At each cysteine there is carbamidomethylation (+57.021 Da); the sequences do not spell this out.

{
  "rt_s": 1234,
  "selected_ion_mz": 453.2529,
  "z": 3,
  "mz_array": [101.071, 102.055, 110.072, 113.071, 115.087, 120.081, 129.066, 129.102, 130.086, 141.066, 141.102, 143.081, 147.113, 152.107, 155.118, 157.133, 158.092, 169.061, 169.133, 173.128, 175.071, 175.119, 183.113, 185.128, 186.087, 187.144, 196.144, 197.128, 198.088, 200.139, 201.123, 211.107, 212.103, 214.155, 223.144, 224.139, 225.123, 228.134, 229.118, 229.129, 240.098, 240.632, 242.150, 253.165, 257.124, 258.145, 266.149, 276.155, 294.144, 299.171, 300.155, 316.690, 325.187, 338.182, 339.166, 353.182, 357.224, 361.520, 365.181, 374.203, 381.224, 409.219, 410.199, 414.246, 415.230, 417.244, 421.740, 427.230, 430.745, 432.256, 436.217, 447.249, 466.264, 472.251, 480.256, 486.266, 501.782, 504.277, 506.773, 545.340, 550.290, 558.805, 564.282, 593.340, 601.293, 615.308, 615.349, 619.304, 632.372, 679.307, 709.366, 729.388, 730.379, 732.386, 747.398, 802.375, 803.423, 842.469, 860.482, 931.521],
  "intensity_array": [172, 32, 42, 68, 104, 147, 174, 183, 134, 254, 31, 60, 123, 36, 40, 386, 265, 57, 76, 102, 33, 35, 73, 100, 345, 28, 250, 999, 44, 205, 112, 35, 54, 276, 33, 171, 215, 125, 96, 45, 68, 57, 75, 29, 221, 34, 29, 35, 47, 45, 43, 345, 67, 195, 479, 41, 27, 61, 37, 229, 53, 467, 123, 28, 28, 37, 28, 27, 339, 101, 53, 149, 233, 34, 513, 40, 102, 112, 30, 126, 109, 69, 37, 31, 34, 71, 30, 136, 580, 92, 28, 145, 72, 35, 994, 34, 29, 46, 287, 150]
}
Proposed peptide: QLNAAIDSLREK (99%)
Modified residues: none
Chemical formula: C57H100N18O20
Theoretical neutral mass: 1356.7361 Da
Precursor mass error: +0.5 ppm
Matched intensity: 73%
Bond coverage: 11 of 11
Protein's organism: Aliivibrio salmonicida
Annotated peaks: y6 = 747.398 | y5 = 632.372 | b5-H2O = 480.256 | b3-NH3 = 339.166 | b4-H2O = 409.219 | AI-CO internal = 157.133 | y5^2 = 316.690 | NA internal = 186.087 | y7^2 = 430.745 | y7 = 860.482 | a2 = 214.155 | NA-CO internal = 158.092 | y8^2 = 466.264 | y6^2 = 374.203 | NAA internal = 257.124 | b2-NH3 = 225.123 | LN-CO internal = 200.139 | b3-H2O = 338.182 | y1-H2O = 129.102 | a1 = 101.071 | b2-H2O = 224.139 | y8 = 931.521 | precursor-H2O^3 = 447.249 | y6-H2O = 729.388 | y1-NH3 = 130.086 | y4 = 545.340 | LN internal = 228.134 | y1 = 147.113 | b4-NH3 = 410.199 | SL internal = 201.123 | y10-NH3^2 = 550.290 | AA-CO internal = 115.087 | y9^2 = 501.782 | SL-CO internal = 173.128 | y3 = 432.256 | AI internal = 185.128 | ID internal = 229.118 | b2 = 242.150 | SL-H2O internal = 183.113 | y6-NH3 = 730.379 | y10^2 = 558.805 | AA internal = 143.081 | y7-H2O = 842.469 | LNA internal = 299.171 | AID internal = 300.155 | SLRE internal = 486.266 | y2 = 276.155 | DSLR internal = 472.251 | y2-H2O = 258.145 | imm(E) = 102.055 | b6-H2O = 593.340 | y11^2 = 615.349 | y3-H2O = 414.246 | y3-NH3 = 415.230 | y7-H2O^2 = 421.740 | b4 = 427.230 | SLR internal = 357.224

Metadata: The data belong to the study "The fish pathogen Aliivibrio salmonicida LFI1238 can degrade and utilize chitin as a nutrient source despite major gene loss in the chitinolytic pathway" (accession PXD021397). The biological source of the sample is Aliivibrio salmonicida LFI1238. Experimental condition: strain: LFI1238; medium: minimal medium with 1% beta-chitin as sole carbon source; time: mid-exponential phase. The peptides come from proteins digested with trypsin. The measurements used Q Exactive as the mass spectrometer and HCD for fragmentation.